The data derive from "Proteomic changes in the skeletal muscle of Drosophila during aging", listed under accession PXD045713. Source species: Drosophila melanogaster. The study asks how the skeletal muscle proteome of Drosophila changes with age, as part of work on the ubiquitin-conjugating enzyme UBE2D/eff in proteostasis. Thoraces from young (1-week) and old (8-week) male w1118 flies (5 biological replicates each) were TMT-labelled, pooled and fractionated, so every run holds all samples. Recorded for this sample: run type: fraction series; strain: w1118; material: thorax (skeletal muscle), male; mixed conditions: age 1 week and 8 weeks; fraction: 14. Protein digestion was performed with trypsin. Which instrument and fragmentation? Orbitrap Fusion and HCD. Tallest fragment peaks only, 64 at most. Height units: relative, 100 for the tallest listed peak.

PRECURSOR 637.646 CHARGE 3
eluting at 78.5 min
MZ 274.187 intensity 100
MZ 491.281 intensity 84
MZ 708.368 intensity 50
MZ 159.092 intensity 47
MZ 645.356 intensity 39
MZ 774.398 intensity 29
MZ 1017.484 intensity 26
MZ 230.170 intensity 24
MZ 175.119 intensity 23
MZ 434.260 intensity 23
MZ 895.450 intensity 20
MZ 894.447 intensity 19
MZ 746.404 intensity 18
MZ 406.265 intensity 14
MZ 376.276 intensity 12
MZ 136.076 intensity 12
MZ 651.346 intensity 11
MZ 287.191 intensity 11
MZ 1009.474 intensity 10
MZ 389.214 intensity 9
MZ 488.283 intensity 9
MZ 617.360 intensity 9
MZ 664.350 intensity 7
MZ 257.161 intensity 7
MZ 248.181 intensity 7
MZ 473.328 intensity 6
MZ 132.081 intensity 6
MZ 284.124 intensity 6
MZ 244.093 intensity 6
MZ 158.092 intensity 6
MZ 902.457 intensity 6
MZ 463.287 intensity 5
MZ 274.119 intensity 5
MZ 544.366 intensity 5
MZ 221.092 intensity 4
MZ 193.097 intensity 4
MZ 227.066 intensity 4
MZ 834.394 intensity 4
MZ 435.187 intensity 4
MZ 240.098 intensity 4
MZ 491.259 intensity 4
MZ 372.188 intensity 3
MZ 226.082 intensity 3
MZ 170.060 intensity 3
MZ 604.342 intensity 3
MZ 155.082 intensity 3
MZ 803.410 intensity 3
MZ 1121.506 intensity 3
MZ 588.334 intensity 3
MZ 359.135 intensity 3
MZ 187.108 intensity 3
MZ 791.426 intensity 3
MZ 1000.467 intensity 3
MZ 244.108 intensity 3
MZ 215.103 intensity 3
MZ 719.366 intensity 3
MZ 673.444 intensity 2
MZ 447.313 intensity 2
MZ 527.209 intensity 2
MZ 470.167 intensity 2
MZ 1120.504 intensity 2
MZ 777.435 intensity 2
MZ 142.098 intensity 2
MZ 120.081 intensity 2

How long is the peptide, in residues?
Its length is 15 residues.

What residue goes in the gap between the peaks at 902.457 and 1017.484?
The separation is 115.027, consistent with aspartate (D) at residue mass 115.027.

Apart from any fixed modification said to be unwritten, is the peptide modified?
Yes, the peptide carries a TMT 6/10/11-plex tag on the N-terminus.

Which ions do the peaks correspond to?
  175.119 y1
  274.187 y2
  389.214 y3
  488.283 y4
  651.346 y5
  708.368 y6
  894.447 y7
  1009.474 y8
  287.191 b1
  434.260 b2
  491.281 b3
  588.334 b4
  645.356 b5
  774.398 b6
  902.457 b7
  1017.484 b8
  158.092 y1-NH3
  257.161 y2-NH3
  372.188 y3-NH3
  1120.504 y9-NH3
  1000.467 b8-NH3
  406.265 a2
  463.287 a3
  617.360 a5
  746.404 a6
  155.082 int. GP
  187.108 int. VD-CO
  193.097 int. GY-CO
  215.103 int. VD
  221.092 int. GY
  244.093 int. QD
  244.108 int. WG
  284.124 int. PGE
  359.135 int. DWG
  435.187 int. GYVD
  527.209 int. PGEQD
  120.081 imm F
  136.076 imm Y
  159.092 imm W
  230.170 intact tag
  895.450 y7+i
  1121.506 y9-NH3+i

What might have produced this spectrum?
[+229.1629]-GFGPGEQDWGYVDVR
Confidence: high

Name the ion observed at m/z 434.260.
For m/z 434.260, the assignment is b2: the first 2 residues (GF), charge 1+.